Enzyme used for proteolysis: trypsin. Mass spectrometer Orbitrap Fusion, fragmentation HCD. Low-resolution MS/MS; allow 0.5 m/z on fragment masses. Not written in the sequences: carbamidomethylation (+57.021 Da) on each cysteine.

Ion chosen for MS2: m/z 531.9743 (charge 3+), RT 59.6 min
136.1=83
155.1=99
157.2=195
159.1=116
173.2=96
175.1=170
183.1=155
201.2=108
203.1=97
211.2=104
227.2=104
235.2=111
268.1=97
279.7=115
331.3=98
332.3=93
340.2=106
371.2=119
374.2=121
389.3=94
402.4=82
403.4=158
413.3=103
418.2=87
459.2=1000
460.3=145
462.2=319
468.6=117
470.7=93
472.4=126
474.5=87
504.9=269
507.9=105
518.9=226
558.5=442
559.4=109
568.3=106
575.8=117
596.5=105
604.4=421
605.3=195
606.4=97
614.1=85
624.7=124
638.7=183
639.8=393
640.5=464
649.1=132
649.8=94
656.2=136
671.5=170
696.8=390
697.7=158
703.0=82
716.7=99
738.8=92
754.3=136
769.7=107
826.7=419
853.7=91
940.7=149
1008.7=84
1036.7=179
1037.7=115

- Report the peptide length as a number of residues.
  16 residues in total.

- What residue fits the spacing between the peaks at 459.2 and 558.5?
  That is a gap of 99.3, so it matches valine (V) (residue mass 99.1).

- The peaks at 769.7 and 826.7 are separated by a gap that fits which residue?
  The observed gap, 57.0, agrees with the residue mass of glycine (G), 57.0.

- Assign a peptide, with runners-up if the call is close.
  SDLSRPLGPLVGAVGR
Assignment confidence: almost certain
Close rivals: none

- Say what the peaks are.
  175.1 y1 or a2, 203.1 b2, 331.3 y3, 402.4 y4, 403.4 b4, 413.3 y9++, 459.2 y5, 460.3 y5 isotope, 462.2 b9++, 558.5 y6, 596.5 y12++, 639.8 y13++, 671.5 y7, 696.8 y14++, 754.3 y15++, 769.7 b7, 826.7 b8, 1036.7 b10, 1037.7 b10 isotope

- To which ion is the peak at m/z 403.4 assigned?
  m/z 403.4 is labelled b4, which refers to the first 4 residues (SDLS), charge 1+.

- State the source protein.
  Phosphodiester glycosidase domain-containing protein (TK0001_3628, A0A2N9AST5), residues 243 to 258; it is shared, with other genes numbering 1.

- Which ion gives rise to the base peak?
  The ion y5 gives the peak at m/z 459.2; it corresponds to the last 5 residues (GAVGR), charge 1+.

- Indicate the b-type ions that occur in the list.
  b2, b4, b7, b8, b9 and b10.